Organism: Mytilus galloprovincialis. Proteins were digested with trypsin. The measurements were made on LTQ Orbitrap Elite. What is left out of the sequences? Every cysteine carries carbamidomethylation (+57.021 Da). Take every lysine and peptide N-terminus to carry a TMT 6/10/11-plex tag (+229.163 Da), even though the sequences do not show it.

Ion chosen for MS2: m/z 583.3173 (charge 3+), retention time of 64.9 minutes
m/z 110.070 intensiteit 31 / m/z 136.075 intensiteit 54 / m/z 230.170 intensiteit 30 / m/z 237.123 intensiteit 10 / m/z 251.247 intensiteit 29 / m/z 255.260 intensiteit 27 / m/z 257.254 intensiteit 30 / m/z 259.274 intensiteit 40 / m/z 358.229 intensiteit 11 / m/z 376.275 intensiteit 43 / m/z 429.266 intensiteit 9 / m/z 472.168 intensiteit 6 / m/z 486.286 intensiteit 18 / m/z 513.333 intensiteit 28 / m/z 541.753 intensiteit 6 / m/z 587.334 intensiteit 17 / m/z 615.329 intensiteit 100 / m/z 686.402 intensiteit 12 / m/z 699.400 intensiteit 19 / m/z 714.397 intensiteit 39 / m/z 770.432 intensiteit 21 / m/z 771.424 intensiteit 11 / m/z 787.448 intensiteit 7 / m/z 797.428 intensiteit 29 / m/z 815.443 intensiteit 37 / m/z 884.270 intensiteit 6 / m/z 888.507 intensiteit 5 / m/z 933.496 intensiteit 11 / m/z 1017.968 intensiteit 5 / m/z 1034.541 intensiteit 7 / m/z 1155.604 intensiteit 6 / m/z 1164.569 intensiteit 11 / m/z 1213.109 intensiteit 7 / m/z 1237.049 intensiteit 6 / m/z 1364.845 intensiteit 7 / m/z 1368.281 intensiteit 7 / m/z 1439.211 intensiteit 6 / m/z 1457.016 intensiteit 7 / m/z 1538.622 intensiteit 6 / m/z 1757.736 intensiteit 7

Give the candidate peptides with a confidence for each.
QAGEVTYADAHK (0.99)

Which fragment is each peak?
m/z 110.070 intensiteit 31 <Imm-H> / m/z 136.075 intensiteit 54 <Imm-Y> / m/z 230.170 intensiteit 30 <tag ion> / m/z 237.123 intensiteit 10 <?> / m/z 251.247 intensiteit 29 <?> / m/z 255.260 intensiteit 27 <?> / m/z 257.254 intensiteit 30 <?> / m/z 259.274 intensiteit 40 <?> / m/z 358.229 intensiteit 11 <b1> / m/z 376.275 intensiteit 43 <y1> / m/z 429.266 intensiteit 9 <b2> / m/z 472.168 intensiteit 6 <?> / m/z 486.286 intensiteit 18 <b3> / m/z 513.333 intensiteit 28 <y2> / m/z 541.753 intensiteit 6 <?> / m/z 587.334 intensiteit 17 <a4> / m/z 615.329 intensiteit 100 <b4> / m/z 686.402 intensiteit 12 <a5> / m/z 699.400 intensiteit 19 <y4> / m/z 714.397 intensiteit 39 <b5> / m/z 770.432 intensiteit 21 <y5> / m/z 771.424 intensiteit 11 <?> / m/z 787.448 intensiteit 7 <a6> / m/z 797.428 intensiteit 29 <b6-H2O> / m/z 815.443 intensiteit 37 <b6> / m/z 884.270 intensiteit 6 <?> / m/z 888.507 intensiteit 5 <?> / m/z 933.496 intensiteit 11 <y6> / m/z 1017.968 intensiteit 5 <?> / m/z 1034.541 intensiteit 7 <y7> / m/z 1155.604 intensiteit 6 <?> / m/z 1164.569 intensiteit 11 <b9> / m/z 1213.109 intensiteit 7 <?> / m/z 1237.049 intensiteit 6 <?> / m/z 1364.845 intensiteit 7 <?> / m/z 1368.281 intensiteit 7 <?> / m/z 1439.211 intensiteit 6 <?> / m/z 1457.016 intensiteit 7 <?> / m/z 1538.622 intensiteit 6 <?> / m/z 1757.736 intensiteit 7 <?>

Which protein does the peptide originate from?
Splicing factor, arginine/serine-rich 4/5/6 (MGAL_10B087037, A0A8B6FSC3), residues 180 to 191; the same sequence is also encoded elsewhere (other genes: 2).